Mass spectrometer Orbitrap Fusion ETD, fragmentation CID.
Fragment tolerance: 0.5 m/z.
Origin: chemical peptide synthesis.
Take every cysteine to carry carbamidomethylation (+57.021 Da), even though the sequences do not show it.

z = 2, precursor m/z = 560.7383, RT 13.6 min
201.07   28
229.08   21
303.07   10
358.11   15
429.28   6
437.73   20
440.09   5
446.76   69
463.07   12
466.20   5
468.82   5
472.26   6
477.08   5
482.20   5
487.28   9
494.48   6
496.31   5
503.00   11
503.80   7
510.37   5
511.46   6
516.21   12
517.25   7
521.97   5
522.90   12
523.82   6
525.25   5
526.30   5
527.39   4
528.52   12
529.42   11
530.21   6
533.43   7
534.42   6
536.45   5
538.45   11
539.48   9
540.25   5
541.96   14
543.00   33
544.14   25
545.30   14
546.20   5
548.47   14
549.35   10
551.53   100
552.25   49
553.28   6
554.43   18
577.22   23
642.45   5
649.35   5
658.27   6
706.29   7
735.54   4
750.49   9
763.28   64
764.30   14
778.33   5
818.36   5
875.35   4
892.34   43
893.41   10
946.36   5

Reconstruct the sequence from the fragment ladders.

Precursor m/z 560.7383, charge 2+, neutral mass 1119.462 Da.

Stepping through the y ions from the C-terminus, beginning from water plus a proton (19.018):
y 303.07: +284.05 = a gap that fits F + H, or H + M(+15.99), or K/Q + R (order open)
y 463.07: +160.00 = C(+57.02)
y 577.22: +114.15 = N
y 706.29: +129.07 = E
y 763.28: +56.99 = G
y 892.34: +129.06 = E
Subtracting the last y ion from MH+: 228.13 = a gap that fits D + L/I, or E + V, or M + P, or N + N (order open)

b ladder (N-terminus first), start = proton (1.007):
b2 229.08: +228.07 = a gap that fits D + L/I, or E + V, or M + P, or N + N (order open)
b3 358.11: +129.03 = E
b 658.27: +300.16 = a gap that fits H + Y, or N + W (order open)
b 818.36: +160.09 = C(+57.02)
b 946.36: +128.00 = a gap that fits K/Q, or A + G (order open)
Delta (MH+ - H2O - last b): 156.10 = R

Combined: [gap 228.07]EGENC[gap 128.00]R. These steps give only the mass of each gap.

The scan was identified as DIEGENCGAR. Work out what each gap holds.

228.07 = DI (calculated 228.111)
128.00 = GA (calculated 128.059)
Calculated mass 1119.461 Da; observed 1119.462 Da.

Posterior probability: 99%
Explained peaks:
201.07  a2
229.08  b2
303.07  y3
358.11  b3
437.73  y8-H2O(2+)
446.76  y8(2+)
463.07  y4
516.21  a5
551.53  precursor-H2O(2+)
577.22  y5
658.27  b6
706.29  y6
763.28  y7
764.30  y7 M+1
818.36  b7
892.34  y8
893.41  y8 M+1
946.36  b9